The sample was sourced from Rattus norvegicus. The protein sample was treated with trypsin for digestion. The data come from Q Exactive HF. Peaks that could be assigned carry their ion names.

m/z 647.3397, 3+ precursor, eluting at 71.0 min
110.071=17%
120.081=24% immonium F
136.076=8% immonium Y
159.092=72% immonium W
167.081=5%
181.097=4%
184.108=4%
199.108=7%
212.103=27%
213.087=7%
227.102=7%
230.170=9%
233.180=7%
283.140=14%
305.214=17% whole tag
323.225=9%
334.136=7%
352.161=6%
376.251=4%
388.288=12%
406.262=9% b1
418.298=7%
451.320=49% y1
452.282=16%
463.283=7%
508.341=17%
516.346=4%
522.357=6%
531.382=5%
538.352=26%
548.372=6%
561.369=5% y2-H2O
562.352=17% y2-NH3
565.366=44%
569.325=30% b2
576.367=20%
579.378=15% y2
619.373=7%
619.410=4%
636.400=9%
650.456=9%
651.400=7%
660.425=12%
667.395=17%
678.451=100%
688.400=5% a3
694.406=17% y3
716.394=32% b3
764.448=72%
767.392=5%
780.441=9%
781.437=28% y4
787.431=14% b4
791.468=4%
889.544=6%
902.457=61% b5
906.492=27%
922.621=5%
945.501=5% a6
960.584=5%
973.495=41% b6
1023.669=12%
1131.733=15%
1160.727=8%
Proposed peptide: [+304.2071]-TYFADAWSDQK[+304.2071]
Assignment confidence: 99%
Monoisotopic mass: 1938.9973 Da | Matched intensity: 41% | Bonds covered: 10 of 10 | Order taken from the database: none